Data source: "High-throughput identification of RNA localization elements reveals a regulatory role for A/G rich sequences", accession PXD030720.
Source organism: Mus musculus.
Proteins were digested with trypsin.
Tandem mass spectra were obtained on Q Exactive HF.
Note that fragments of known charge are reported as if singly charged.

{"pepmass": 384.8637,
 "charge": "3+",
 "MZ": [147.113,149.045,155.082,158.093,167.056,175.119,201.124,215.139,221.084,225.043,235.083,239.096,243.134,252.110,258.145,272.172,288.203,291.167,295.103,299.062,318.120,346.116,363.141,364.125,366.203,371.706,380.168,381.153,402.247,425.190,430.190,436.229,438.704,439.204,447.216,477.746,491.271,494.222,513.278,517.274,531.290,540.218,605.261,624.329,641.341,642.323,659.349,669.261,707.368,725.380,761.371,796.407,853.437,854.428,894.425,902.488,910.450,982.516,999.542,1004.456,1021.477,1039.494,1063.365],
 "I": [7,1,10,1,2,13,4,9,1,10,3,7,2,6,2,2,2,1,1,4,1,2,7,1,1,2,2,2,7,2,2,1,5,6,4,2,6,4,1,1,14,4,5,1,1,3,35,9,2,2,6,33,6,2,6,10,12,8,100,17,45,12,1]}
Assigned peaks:
m/z 175.119: y(1)+
m/z 288.203: y(2)+
m/z 402.247: y(3)+
m/z 531.290: y(4)+
m/z 659.349: y(5)+
m/z 796.407: y(6)+
m/z 910.450: y(7)+
m/z 1039.494: y(8)+
m/z 243.134: b(2)+
m/z 158.093: y(1)-NH3+
m/z 513.278: y(4)-H2O+
m/z 641.341: y(5)-H2O+
m/z 642.323: y(5)-NH3+
m/z 447.216: y(7)-NH3++
m/z 1021.477: y(8)-H2O+
m/z 215.139: a(2)+
m/z 252.110: int(NH)
m/z 363.141: int(ENH-H2O)
m/z 380.168: int(NHQ)
m/z 381.153: int(ENH)
ID: LENHQENLR (confident, 99%)
Elemental formula: C47H77N17O17; Error: +0.8 ppm; Backbone bonds with an ion: 8 of 8; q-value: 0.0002; Organism: Mus musculus